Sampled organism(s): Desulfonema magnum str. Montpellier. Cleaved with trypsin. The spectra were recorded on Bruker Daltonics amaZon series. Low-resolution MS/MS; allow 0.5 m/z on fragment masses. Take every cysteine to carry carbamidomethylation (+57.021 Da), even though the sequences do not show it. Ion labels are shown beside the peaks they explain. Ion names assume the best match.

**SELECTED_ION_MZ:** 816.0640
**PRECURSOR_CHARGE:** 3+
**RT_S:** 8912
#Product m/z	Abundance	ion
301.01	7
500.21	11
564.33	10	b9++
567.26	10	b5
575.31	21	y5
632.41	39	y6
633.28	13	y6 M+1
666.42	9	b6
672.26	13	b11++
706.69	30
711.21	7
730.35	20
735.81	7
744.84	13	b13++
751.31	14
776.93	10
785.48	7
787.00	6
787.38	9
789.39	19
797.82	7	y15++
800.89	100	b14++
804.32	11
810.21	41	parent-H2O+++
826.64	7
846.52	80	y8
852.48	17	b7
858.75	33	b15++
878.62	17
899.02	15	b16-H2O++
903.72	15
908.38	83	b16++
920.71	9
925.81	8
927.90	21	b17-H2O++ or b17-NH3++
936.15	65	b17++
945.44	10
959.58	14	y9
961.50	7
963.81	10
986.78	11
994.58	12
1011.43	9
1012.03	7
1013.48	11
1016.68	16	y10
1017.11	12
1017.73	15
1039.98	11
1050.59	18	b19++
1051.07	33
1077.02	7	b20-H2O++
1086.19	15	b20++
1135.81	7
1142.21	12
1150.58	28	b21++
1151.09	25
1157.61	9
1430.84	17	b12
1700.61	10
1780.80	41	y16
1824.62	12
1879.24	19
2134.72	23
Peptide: DRVPVVWFQDTSGIDVGDIAEK
Confidence in the match: 99%
Runners-up: none found
PTMs: none; Backbone bonds with an ion: 14 of 21; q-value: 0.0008; Protein: Glutaconyl-CoA decarboxylase, subunit alpha (gcdA, A0A975BV09); Protein positions: 402-423; Taxon: Desulfonema magnum; Observed mass: 2445.170 Da